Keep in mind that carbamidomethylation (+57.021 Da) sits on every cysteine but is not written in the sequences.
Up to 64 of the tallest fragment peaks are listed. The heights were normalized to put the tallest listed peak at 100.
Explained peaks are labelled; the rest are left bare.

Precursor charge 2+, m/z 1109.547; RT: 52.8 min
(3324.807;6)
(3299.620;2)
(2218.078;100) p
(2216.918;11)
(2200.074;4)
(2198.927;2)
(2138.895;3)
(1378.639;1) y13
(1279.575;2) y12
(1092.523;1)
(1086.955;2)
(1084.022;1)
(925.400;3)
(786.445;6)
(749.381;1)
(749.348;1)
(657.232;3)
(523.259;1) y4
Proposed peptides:
#1 IGPDGSVLTVANTGNGNQGQYR (low)
Neutral mass: 2217.079 Da

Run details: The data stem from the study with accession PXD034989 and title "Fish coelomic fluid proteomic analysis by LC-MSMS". The peptides come from proteins digested with trypsin. Instrument: timsTOF Pro.